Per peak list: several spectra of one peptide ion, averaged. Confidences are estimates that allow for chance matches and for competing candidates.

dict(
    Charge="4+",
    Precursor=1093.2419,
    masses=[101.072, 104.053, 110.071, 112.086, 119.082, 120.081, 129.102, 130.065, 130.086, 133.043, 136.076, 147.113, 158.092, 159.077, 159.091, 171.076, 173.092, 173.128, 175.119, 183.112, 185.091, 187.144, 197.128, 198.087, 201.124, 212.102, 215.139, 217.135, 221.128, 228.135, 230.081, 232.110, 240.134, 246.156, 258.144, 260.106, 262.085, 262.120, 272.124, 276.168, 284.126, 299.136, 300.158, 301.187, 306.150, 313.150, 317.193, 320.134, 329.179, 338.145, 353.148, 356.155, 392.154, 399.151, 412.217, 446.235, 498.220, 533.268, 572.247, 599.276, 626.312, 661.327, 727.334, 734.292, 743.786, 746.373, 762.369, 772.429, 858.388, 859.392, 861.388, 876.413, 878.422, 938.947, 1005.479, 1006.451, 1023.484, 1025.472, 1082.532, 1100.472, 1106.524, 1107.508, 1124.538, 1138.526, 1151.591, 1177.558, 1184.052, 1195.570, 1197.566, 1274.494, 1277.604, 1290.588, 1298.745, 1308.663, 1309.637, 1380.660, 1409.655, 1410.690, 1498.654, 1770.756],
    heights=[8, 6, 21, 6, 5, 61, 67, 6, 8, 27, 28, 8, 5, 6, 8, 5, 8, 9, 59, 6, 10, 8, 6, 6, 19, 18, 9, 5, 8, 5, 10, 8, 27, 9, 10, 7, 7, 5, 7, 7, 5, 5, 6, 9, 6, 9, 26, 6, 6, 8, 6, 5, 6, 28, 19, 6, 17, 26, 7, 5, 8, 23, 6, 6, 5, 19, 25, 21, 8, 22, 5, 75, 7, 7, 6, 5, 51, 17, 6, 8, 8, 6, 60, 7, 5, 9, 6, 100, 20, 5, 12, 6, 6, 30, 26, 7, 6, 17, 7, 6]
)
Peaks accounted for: 175.119 y1 | 246.156 y2 | 317.193 y3 | 446.235 y4 | 533.268 y5 | 661.327 y6 | 762.369 y7 | 876.413 y8 | 1023.484 y9 | 1124.538 y10 | 1195.570 y11 | 1308.663 y12 | 1106.524 y21 2+ | 201.124 b2 | 258.144 b3 | 329.179 b4 | 158.092 y1-NH3 | 859.392 y8-NH3 | 1005.479 y9-H2O | 1107.508 y10-NH3 | 1177.558 y11-H2O | 183.112 b2-H2O | 240.134 b3-H2O | 412.217 b5-H2O | 572.247 b6-H2O | 173.128 a2 | 301.187 a4 | 159.077 internal TG | 173.092 internal AT | 187.144 internal TI-CO | 197.128 internal TI-H2O | 215.139 internal TI | 228.135 internal VAG | 232.110 internal C(+57.02)V-CO | 260.106 internal C(+57.02)V | 262.085 internal TC(+57.02) | 262.120 internal FN | 272.124 internal EAA | 276.168 internal FK | 284.126 internal PGE | 399.151 internal PGED | 498.220 internal PGEDV | 101.072 immonium Q | 112.086 immonium R-NH3 | 120.081 immonium F | 133.043 immonium C(cam)
Best hit: VTGATC(+57.02)N(+0.98)GESSDGFTFKPGEDVTC(+57.02)VAGNTTIATFNTQSEAAR - uncertain, 50%; VTGATC(+57.02)NGESSDGFTFKPGEDVTC(+57.02)VAGN(+0.98)TTIATFNTQSEAAR - uncertain, 40%
The peaks do not settle the modification site.
Protein: Putative lipoprotein AcfD homolog (yghJ, P0CK95)

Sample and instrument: In terms of species, the sample is from Escherichia coli. Frag. method: HCD.